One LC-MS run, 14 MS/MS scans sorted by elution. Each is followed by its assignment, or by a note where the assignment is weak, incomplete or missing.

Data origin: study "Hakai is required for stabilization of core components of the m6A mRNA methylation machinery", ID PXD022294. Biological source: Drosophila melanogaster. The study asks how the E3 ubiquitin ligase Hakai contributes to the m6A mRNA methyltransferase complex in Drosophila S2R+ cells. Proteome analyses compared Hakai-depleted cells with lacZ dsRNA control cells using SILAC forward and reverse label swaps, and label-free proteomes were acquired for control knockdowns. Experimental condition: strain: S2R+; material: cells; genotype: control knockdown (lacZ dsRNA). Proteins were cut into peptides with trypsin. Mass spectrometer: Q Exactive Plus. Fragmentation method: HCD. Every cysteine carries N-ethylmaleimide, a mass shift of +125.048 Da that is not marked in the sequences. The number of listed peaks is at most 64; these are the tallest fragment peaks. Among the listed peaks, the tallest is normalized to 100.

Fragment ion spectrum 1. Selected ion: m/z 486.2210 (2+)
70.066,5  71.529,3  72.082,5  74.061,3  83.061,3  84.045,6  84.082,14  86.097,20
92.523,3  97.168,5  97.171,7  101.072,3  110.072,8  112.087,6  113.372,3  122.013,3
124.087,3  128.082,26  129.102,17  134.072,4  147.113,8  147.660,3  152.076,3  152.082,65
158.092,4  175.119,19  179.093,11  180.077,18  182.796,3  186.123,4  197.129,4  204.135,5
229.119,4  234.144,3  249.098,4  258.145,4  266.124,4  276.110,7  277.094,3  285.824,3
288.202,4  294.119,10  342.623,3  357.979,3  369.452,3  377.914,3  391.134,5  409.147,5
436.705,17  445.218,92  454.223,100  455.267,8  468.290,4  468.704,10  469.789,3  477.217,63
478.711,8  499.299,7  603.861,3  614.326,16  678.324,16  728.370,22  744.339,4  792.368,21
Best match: (ac)-HNDM(ox)QIR (0.90)
Fragment matches: 84.045 is Imm-Q-NH3; 86.097 is Imm-L/I; 101.072 is Imm-Q; 110.072 is Imm-H; 112.087 is Imm-R-NH3; 152.082 is a_1; 158.092 is y_1-NH3; 175.119 is y_1; 180.077 is b_1; 266.124 is a_2; 276.110 is b_2-H2O; 277.094 is b_2-NH3; 288.202 is y_2; 294.119 is b_2; 342.623 is b_5++; 391.134 is b_3-H2O; 409.147 is b_3; 454.223 is precursor-CH4SO++; 477.217 is precursor-H2O++; 499.299 is y_4-CH4SO; 614.326 is y_5-CH4SO; 678.324 is y_5; 728.370 is y_6-CH4SO; 792.368 is y_6

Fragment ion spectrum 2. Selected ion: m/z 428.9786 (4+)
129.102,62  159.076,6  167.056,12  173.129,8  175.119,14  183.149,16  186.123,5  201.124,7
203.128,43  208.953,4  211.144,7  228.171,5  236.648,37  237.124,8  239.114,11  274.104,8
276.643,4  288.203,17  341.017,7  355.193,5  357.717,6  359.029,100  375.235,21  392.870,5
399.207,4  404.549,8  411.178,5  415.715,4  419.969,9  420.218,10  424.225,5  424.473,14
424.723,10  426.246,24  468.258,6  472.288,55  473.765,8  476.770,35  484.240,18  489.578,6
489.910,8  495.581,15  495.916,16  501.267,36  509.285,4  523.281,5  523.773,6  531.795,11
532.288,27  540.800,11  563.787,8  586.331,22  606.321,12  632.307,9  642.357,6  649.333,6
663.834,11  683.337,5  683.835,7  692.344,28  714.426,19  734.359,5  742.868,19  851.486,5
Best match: KVTGDMQTHKNPSLR via the M+1 peak (0.99)
Fragment matches: 159.076 is int(TG); 173.129 is int(VT-CO); 175.119 is y_1; 201.124 is int(VT); 211.144 is b_2-NH3; 228.171 is b_2; 236.648 is y_4++; 239.114 is int(TH); 274.104 is int(TGD); 288.203 is y_2; 357.717 is y_6++; 375.235 is y_3; 404.549 is y_10+++; 424.225 is precursor-H2O++++; 424.473 is precursor-NH3++++; 424.723 is precursor-NH3++++ isotope; 426.246 is y_7++; 468.258 is y_8-NH3++; 472.288 is y_4; 476.770 is y_8++; 484.240 is b_5-NH3; 495.581 is y_13+++; 495.916 is y_13+++ isotope; 501.267 is b_5; 531.795 is y_9-H2O++; 532.288 is y_9-NH3++; 540.800 is y_9++; 563.787 is b_10++; 586.331 is y_5; 606.321 is y_10++; 632.307 is b_6; 663.834 is y_11++; 683.337 is y_12-H2O++; 683.835 is y_12-NH3++; 692.344 is y_12++; 714.426 is y_6; 734.359 is y_13-NH3++; 742.868 is y_13++; 851.486 is y_7

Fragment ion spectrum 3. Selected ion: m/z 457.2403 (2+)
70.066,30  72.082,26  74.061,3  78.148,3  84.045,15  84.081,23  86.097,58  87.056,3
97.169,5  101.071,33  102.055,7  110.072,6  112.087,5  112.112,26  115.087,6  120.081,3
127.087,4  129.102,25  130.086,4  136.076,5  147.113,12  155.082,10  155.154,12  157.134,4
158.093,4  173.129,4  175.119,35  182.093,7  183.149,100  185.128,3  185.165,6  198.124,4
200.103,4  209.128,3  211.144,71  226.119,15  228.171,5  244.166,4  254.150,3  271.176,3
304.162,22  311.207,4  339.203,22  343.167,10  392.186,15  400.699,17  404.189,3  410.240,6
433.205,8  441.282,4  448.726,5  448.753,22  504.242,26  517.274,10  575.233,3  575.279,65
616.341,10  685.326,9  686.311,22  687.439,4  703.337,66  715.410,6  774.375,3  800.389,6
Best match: (+26)-LAQAAEER (0.75)
Fragment matches: 84.045 is Imm-E-H2O; 86.097 is Imm-L/I; 101.071 is Imm-Q; 102.055 is Imm-E; 112.087 is Imm-R-NH3; 112.112 is a_1; 158.093 is y_1-NH3; 175.119 is y_1; 183.149 is a_2; 200.103 is int(AQ); 211.144 is b_2; 304.162 is y_2; 311.207 is a_3; 339.203 is b_3; 343.167 is y_6-H2O++; 410.240 is b_4; 433.205 is y_3; 448.726 is precursor-NH3++; 504.242 is y_4; 575.279 is y_5; 685.326 is y_6-H2O; 686.311 is y_6-NH3; 703.337 is y_6; 774.375 is y_7

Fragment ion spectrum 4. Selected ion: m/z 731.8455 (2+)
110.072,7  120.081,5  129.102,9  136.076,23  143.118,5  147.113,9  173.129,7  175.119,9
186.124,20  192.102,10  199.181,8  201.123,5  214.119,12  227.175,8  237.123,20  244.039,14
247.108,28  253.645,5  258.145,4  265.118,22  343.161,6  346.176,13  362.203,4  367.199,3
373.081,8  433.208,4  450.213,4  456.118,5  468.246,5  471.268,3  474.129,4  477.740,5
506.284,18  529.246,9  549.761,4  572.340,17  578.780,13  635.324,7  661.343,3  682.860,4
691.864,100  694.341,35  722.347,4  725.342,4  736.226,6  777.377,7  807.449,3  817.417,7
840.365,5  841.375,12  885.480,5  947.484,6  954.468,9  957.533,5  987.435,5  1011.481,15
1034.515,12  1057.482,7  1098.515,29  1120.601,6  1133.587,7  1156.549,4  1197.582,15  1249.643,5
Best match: YTVSGLM(ox)PETGYK via the M+1 peak (0.90)
Fragment matches: 129.102 is y_1-H2O; 136.076 is Imm-Y; 147.113 is y_1; 237.123 is a_2; 247.108 is b_2-H2O; 258.145 is int(SGL); 265.118 is b_2; 346.176 is b_3-H2O; 367.199 is y_3; 433.208 is b_4-H2O; 468.246 is y_4; 549.761 is y_10++; 694.341 is y_6; 722.347 is precursor-H2O++; 777.377 is y_7-CH4SO; 841.375 is y_7; 947.484 is y_9-CH4SO; 954.468 is y_8; 1011.481 is y_9; 1034.515 is y_10-CH4SO; 1098.515 is y_10; 1133.587 is y_11-CH4SO; 1197.582 is y_11

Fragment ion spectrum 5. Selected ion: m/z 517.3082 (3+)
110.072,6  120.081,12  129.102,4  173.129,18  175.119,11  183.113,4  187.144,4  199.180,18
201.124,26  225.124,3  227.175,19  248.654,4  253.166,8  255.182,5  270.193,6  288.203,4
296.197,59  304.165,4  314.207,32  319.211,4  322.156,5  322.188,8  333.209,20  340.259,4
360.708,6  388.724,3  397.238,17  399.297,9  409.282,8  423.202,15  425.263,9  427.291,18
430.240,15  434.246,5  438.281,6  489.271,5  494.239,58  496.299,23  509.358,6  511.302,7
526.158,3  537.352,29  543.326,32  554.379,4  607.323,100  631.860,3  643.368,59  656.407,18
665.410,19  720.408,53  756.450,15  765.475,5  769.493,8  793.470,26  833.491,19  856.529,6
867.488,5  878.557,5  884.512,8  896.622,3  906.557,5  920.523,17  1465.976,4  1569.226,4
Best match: IRPAVQQIFAHLR via the M+1 peak (0.99)
Fragment matches: 110.072 is Imm-H; 120.081 is Imm-F; 175.119 is y_1; 248.654 is y_4++; 253.166 is b_2-NH3; 270.193 is b_2; 288.203 is y_2; 322.188 is y_5++; 333.209 is b_6++; 388.724 is b_7-NH3++; 397.238 is b_7++; 425.263 is y_3; 434.246 is y_7-NH3++; 438.281 is b_4; 496.299 is y_4; 509.358 is a_5; 511.302 is precursor-NH3+++; 537.352 is b_5; 631.860 is y_11-NH3++; 643.368 is y_5; 665.410 is b_6; 756.450 is y_6; 765.475 is a_7; 793.470 is b_7; 867.488 is y_7-NH3; 878.557 is a_8; 884.512 is y_7; 906.557 is b_8

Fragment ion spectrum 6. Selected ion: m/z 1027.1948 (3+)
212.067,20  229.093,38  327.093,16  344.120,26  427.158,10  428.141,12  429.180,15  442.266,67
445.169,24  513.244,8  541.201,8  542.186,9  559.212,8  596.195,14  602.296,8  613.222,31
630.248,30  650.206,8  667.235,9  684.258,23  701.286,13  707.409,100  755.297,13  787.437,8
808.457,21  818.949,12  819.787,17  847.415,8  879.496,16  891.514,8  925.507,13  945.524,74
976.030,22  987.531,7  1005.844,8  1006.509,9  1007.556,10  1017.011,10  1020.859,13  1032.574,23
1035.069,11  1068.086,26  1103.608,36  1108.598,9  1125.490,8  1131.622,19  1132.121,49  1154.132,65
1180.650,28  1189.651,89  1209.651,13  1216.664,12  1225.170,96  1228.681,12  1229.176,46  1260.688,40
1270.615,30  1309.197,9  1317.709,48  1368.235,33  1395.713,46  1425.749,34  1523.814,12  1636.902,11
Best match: NNDTNAAATAALTNVLKGETTQATPPAPPTK via the M+1 peak (0.99)
Fragment matches: 212.067 is b_2-NH3; 229.093 is b_2; 327.093 is b_3-NH3; 344.120 is b_3; 427.158 is b_4-H2O; 428.141 is b_4-NH3; 442.266 is y_4; 445.169 is b_4; 541.201 is b_5-H2O; 542.186 is b_5-NH3; 559.212 is b_5; 613.222 is b_6-NH3; 630.248 is b_6; 684.258 is b_7-NH3; 701.286 is b_7; 707.409 is y_7; 755.297 is b_8-NH3; 808.457 is y_8; 818.949 is y_16++; 879.496 is y_9; 925.507 is y_18++; 976.030 is y_19++; 1007.556 is y_10; 1020.859 is precursor-H2O+++; 1032.574 is y_20++; 1068.086 is y_21++; 1103.608 is y_22++; 1108.598 is y_11; 1154.132 is y_23++; 1180.650 is y_24-H2O++; 1189.651 is y_24++; 1209.651 is y_12; 1216.664 is y_25-NH3++; 1225.170 is y_25++; 1260.688 is y_26++; 1309.197 is y_27-NH3++; 1317.709 is y_27++; 1368.235 is y_28++; 1395.713 is y_14; 1425.749 is y_29++; 1523.814 is y_15; 1636.902 is y_16

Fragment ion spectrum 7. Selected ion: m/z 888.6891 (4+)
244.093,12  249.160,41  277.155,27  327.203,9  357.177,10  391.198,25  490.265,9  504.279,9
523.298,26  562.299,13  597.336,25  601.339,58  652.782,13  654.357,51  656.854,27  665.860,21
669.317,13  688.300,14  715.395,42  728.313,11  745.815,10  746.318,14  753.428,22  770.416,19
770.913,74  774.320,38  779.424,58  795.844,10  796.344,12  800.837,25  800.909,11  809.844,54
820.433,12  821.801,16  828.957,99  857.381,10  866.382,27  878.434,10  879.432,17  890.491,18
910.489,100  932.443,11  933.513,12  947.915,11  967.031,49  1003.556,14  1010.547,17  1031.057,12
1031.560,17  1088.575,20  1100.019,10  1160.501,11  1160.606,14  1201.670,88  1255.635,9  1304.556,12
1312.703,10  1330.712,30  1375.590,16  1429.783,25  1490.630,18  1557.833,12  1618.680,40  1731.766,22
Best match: YLERPDTGCSGADGALYVQVEPTLHVGPPGAQK via the M+1 peak (0.99)
Fragment matches: 244.093 is int(GAD); 249.160 is a_2; 277.155 is b_2; 327.203 is int(VQV); 357.177 is int(QVE); 391.198 is int(YVQ); 490.265 is int(YVQV); 504.279 is int(LYVQ); 562.299 is b_4; 597.336 is y_6; 601.339 is y_12++; 652.782 is b_11++; 654.357 is y_7; 656.854 is y_13-H2O++; 665.860 is y_13++; 688.300 is b_12++; 715.395 is y_14++; 745.815 is b_13++; 746.318 is b_13++ isotope; 753.428 is y_8; 770.416 is y_15-H2O++; 770.913 is y_15-NH3++; 774.320 is b_14++; 779.424 is y_15++; 800.837 is b_15-H2O++; 809.844 is b_15++; 828.957 is y_16++; 857.381 is b_16-H2O++; 866.382 is b_16++; 890.491 is y_9; 910.489 is y_17++; 932.443 is b_8; 947.915 is b_17++; 967.031 is y_18++; 1031.057 is y_20++; 1031.560 is y_20++ isotope; 1088.575 is y_21++; 1160.501 is b_9; 1201.670 is y_12; 1304.556 is b_11; 1312.703 is y_13-H2O; 1330.712 is y_13; 1375.590 is b_12; 1429.783 is y_14; 1490.630 is b_13; 1557.833 is y_15; 1618.680 is b_15; 1731.766 is b_16

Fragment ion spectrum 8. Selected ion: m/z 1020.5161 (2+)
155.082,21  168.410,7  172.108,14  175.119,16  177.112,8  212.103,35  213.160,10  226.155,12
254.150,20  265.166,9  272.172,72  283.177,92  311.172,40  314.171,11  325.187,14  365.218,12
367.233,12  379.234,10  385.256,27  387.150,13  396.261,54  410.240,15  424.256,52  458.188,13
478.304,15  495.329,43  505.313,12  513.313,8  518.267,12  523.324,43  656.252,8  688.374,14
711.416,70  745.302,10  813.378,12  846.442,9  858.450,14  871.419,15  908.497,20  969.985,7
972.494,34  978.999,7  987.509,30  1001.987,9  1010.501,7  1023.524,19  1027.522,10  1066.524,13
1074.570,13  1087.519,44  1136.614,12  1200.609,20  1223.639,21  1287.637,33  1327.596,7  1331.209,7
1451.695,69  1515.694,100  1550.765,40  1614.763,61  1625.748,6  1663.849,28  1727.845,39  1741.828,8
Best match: GPGVLVCSIDNM(ox)PTQLPR via the M+2 peak (0.99)
Fragment matches: 155.082 is b_2; 175.119 is y_1; 212.103 is b_3; 213.160 is int(VL); 254.150 is int(PGV); 272.172 is y_2; 283.177 is a_4; 311.172 is b_4; 367.233 is int(PGVL); 385.256 is y_3; 396.261 is a_5; 424.256 is b_5; 495.329 is a_6; 505.313 is b_6-H2O; 513.313 is y_4; 523.324 is b_6; 711.416 is y_6; 858.450 is y_7; 908.497 is y_8-CH4SO; 972.494 is y_8; 987.509 is precursor-CH4SO++; 1010.501 is precursor-H2O++; 1023.524 is y_9-CH4SO; 1066.524 is b_10; 1087.519 is y_9; 1136.614 is y_10-CH4SO; 1200.609 is y_10; 1223.639 is y_11-CH4SO; 1287.637 is y_11; 1327.596 is b_12; 1451.695 is y_12-CH4SO; 1515.694 is y_12; 1550.765 is y_13-CH4SO; 1614.763 is y_13; 1663.849 is y_14-CH4SO; 1727.845 is y_14

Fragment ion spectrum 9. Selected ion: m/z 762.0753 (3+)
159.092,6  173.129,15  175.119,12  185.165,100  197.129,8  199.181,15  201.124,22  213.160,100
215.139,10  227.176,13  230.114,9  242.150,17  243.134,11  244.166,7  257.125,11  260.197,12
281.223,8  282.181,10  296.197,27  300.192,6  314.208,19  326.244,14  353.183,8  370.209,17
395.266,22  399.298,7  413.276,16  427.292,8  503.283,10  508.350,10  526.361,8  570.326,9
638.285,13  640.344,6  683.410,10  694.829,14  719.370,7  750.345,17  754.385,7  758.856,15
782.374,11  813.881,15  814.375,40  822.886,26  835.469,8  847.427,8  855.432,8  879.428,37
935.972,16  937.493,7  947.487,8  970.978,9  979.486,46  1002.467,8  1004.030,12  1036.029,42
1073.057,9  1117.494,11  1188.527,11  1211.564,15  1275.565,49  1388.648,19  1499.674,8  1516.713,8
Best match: VLLSLIQQISADM(ox)TNHNELK via the M+1 peak (0.99)
Fragment matches: 173.129 is int(LS-CO); 185.165 is a_2; 199.181 is int(LL-CO); 201.124 is int(LS); 213.160 is b_2; 215.139 is int(EL-CO); 227.176 is int(LL); 242.150 is int(IQ); 243.134 is int(EL); 257.125 is int(QQ); 260.197 is y_2; 296.197 is int(LLS-H2O); 314.208 is int(LLS); 326.244 is b_3; 370.209 is int(IQQ); 395.266 is b_4-H2O; 413.276 is b_4; 427.292 is int(LLSL); 503.283 is y_4; 508.350 is b_5-H2O; 526.361 is b_5; 638.285 is y_11++; 640.344 is y_5; 694.829 is y_12++; 750.345 is y_13-NH3++; 754.385 is y_6; 758.856 is y_13++; 813.881 is y_14-H2O++; 814.375 is y_14-NH3++; 822.886 is y_14++; 847.427 is y_15-CH4SO++; 855.432 is y_7; 879.428 is y_15++; 935.972 is y_16++; 947.487 is y_17-CH4SO++; 970.978 is y_17-NH3++; 979.486 is y_17++; 1002.467 is y_8; 1004.030 is y_18-CH4SO++; 1036.029 is y_18++; 1117.494 is y_9; 1188.527 is y_10; 1211.564 is y_11-CH4SO; 1275.565 is y_11; 1388.648 is y_12; 1499.674 is y_13-NH3; 1516.713 is y_13

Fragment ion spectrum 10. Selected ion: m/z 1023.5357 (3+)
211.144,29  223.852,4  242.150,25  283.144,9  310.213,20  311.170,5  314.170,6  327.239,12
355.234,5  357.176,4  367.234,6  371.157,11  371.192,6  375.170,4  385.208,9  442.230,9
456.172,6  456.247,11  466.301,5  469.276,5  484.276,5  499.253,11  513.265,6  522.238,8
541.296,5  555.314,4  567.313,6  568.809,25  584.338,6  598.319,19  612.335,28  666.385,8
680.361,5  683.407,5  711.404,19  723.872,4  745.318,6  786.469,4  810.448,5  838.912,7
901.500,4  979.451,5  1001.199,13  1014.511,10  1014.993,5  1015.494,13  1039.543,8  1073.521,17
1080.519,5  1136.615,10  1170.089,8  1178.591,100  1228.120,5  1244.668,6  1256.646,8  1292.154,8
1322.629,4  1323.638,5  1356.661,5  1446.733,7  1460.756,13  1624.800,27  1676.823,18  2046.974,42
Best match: VAAIEAGVPIVPGTDGPVTTKEEALEFCK via the M+2 peak (0.90)
Fragment matches: 211.144 is int(PI); 242.150 is b_3; 310.213 is int(VPI); 314.170 is int(AIE); 327.239 is a_4; 355.234 is b_4; 357.176 is int(EAGV); 367.234 is int(GVPI); 371.157 is int(PGTD); 371.192 is int(IEAG); 375.170 is y_2; 385.208 is int(AAIE); 484.276 is b_5; 522.238 is y_3; 555.314 is b_6; 584.338 is a_7; 612.335 is b_7; 683.407 is a_8; 711.404 is b_8; 838.912 is y_14++; 1073.521 is y_19++; 1178.591 is y_21++; 1228.120 is y_22++; 1256.646 is y_23++; 1292.154 is y_24++; 1322.629 is y_10; 1323.638 is y_10 isotope; 1676.823 is y_14; 2046.974 is y_18

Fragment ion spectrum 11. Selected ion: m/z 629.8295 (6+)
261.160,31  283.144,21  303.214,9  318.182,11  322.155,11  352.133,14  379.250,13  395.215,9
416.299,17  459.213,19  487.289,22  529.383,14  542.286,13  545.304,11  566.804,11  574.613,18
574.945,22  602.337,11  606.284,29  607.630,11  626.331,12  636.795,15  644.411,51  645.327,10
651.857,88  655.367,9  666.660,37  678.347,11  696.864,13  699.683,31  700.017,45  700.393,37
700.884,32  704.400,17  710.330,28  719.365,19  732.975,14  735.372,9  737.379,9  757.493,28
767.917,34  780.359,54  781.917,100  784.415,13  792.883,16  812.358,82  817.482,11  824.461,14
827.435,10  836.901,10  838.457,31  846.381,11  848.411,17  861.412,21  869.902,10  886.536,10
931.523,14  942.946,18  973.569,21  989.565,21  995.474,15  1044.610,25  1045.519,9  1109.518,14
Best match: LGPLKLEEVHADPYIVIYHDAM(ox)YDSEIDLIKR via the M+2 peak (0.99)
Fragment matches: 303.214 is y_2; 379.250 is y_6++; 416.299 is y_3; 487.289 is y_8++; 529.383 is y_4; 574.613 is y_14+++; 574.945 is y_14+++ isotope; 626.331 is y_10++; 644.411 is y_5; 651.857 is b_12++; 666.660 is y_16+++; 699.683 is y_17+++; 700.017 is y_17+++ isotope; 735.372 is y_12++; 737.379 is y_18+++; 757.493 is y_6; 781.917 is b_14++; 792.883 is y_13++; 838.457 is b_15++; 861.412 is y_14++; 886.536 is y_7; 942.946 is y_15++; 973.569 is y_8

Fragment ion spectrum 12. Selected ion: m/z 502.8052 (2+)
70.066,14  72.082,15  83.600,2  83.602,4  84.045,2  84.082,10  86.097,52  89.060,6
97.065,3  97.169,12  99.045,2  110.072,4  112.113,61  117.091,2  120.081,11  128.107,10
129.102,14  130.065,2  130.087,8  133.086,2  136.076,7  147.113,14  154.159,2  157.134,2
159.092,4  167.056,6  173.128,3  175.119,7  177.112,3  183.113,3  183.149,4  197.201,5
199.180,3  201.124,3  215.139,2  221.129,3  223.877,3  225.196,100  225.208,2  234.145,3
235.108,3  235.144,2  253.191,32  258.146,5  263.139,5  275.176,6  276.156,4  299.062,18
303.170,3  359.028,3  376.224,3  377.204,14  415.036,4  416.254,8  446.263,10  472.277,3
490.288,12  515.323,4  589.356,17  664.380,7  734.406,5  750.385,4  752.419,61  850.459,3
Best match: (+26)-LLYVLTEK (0.80)
Fragment matches: 72.082 is Imm-V; 84.045 is Imm-E-H2O; 84.082 is Imm-K-NH3; 86.097 is Imm-L/I; 112.113 is a_1; 129.102 is y_1-H2O; 130.087 is y_1-NH3; 136.076 is Imm-Y; 147.113 is y_1; 215.139 is int(LT); 225.196 is a_2; 235.144 is int(YV-CO); 253.191 is b_2; 258.146 is y_2-H2O; 263.139 is int(YV); 276.156 is y_2; 376.224 is int(LYV); 377.204 is y_3; 416.254 is b_3; 472.277 is y_4-H2O; 490.288 is y_4; 515.323 is b_4; 589.356 is y_5; 734.406 is y_6-H2O; 752.419 is y_6

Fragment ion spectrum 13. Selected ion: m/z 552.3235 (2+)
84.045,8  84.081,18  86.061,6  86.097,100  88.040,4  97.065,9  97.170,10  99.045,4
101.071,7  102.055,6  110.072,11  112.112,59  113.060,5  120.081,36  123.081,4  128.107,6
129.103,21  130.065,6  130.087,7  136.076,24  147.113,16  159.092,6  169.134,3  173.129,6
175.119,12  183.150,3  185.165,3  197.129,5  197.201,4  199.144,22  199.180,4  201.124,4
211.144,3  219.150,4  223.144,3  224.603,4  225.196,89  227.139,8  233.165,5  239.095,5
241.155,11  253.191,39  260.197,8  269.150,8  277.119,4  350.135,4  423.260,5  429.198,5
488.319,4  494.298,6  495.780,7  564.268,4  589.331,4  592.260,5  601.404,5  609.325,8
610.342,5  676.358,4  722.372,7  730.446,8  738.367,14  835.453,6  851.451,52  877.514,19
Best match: (+26)-LLLEDAYIK (0.75)
Fragment matches: 84.045 is Imm-E-H2O; 84.081 is Imm-K-NH3; 86.097 is Imm-L/I; 88.040 is Imm-D; 102.055 is Imm-E; 112.112 is a_1; 129.103 is y_1-H2O; 130.087 is y_1-NH3; 136.076 is Imm-Y; 147.113 is y_1; 225.196 is a_2; 253.191 is b_2; 260.197 is y_2; 350.135 is int(DAY); 423.260 is y_3; 429.198 is int(LEDA); 494.298 is y_4; 609.325 is y_5; 610.342 is b_5; 738.367 is y_6; 851.451 is y_7

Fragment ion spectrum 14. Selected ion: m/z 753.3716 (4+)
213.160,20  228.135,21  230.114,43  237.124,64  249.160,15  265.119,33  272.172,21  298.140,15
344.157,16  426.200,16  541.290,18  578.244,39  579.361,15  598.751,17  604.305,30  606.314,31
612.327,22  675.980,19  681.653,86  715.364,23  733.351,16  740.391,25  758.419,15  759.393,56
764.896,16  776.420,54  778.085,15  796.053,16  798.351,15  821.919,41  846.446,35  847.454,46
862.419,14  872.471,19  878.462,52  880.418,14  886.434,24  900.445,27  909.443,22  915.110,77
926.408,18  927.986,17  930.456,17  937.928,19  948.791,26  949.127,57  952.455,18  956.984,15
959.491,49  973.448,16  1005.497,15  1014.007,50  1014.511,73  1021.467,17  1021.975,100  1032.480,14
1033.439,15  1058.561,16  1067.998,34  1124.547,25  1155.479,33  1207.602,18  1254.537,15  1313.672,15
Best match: YTSALSHLAACGEQHYEEALEYIRK via the M+3 peak (0.70)
Fragment matches: 237.124 is a_2; 265.119 is b_2; 579.361 is y_4; 862.419 is y_21+++; 915.110 is y_23+++; 948.791 is y_24+++; 949.127 is y_24+++ isotope; 1032.480 is y_16++; 1067.998 is y_17++; 1124.547 is y_18++; 1313.672 is y_10